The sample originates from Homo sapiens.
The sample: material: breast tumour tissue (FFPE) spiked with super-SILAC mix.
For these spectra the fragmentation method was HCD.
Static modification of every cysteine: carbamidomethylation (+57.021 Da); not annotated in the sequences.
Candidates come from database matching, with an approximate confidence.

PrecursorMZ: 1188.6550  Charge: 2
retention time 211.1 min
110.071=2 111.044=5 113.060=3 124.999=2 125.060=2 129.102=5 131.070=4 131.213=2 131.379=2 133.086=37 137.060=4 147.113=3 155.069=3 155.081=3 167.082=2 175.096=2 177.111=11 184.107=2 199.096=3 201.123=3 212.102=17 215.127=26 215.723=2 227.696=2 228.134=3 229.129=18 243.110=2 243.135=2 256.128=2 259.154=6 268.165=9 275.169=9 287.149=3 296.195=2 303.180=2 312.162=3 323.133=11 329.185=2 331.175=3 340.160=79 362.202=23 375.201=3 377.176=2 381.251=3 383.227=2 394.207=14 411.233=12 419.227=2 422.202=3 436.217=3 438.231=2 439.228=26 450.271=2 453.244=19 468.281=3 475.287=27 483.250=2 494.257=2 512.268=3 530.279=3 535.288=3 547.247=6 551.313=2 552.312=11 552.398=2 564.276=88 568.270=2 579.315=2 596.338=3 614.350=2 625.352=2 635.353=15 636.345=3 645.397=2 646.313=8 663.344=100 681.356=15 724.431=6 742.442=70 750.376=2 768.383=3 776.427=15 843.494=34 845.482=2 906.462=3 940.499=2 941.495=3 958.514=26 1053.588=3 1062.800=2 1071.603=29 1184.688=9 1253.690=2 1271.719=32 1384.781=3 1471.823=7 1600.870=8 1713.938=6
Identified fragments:
147.113 y1
275.169 y3
362.202 y4
475.287 y5
645.397 y7
742.442 y8
843.494 y9
958.514 y10
1071.603 y11
1184.688 y12
1271.719 y13
1384.781 y14
1471.823 y15
1600.870 y16
1713.938 y17
436.217 b4
564.276 b5
663.344 b6
776.427 b7
129.102 y1-H2O
201.123 y2-NH3
724.431 y8-H2O
940.499 y10-H2O
941.495 y10-NH3
1053.588 y11-H2O
1253.690 y13-H2O
547.247 b5-NH3
646.313 b6-NH3
155.081 internal PG
184.107 internal PN-CO
212.102 internal PN
228.134 internal QV
243.110 internal NQ
243.135 internal LE
256.128 internal TPG
268.165 internal PGI
340.160 internal PNQ
381.251 internal PGIL
439.228 internal PNQV
453.244 internal LPNQ
468.281 internal PGILS
552.312 internal PNQVL
681.356 internal PNQVLE
Plausible peptides:
* [Gln->pyro-Glu]-QLPNQVLESISIIDTPGILSGAK (almost certain)
Modifications: cyclisation to pyroglutamate on the N-terminus; Chemical formula: C106H178N26O35; Theoretical neutral mass: 2375.2948 Da; Precursor mass error: +0.3 ppm; Bond coverage: 17 of 22; Organism: Homo sapiens; Order not shown by the fragments: Q1-N4, G17-I18, G21-A22